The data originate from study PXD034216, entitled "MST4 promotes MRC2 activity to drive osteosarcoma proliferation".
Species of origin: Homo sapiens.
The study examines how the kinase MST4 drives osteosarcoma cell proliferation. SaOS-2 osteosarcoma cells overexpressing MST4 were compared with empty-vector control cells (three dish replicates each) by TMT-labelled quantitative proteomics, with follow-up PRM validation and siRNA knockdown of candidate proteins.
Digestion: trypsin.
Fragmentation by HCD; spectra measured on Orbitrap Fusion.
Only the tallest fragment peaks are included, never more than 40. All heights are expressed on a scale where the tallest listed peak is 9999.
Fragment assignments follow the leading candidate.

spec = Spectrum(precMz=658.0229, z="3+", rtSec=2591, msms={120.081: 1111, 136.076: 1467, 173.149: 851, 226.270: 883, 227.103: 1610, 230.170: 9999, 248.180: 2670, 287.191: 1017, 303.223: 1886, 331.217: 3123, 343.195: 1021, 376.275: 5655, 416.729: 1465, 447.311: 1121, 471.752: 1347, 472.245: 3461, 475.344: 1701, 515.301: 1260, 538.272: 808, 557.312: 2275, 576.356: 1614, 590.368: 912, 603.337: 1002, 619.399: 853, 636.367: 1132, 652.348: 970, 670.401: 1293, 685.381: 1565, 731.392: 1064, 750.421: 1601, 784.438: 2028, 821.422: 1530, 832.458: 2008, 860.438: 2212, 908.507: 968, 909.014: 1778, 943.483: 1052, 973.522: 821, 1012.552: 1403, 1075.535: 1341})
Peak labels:
230.170 → cleaved tag
376.275 → y1+
472.245 → y5-NH3++
331.217 → b1+
557.312 → b3+
784.438 → b5+
832.458 → y4+
303.223 → a1+
227.103 → int. PE
685.381 → y3+
821.422 → y11++
416.729 → y4++
1012.552 → b7+
471.752 → y5-H2O++
1075.535 → y6+
670.401 → b4+
120.081 → Imm-F
943.483 → y5-NH3+
343.195 → y3++
652.348 → parent-NH3+++
538.272 → y6++
Sequence: (+229.16)-TPELNLDQFH(+57.02)DK(+229.16)
Reliability: 0.75
Measured neutral mass: 1971.047 Da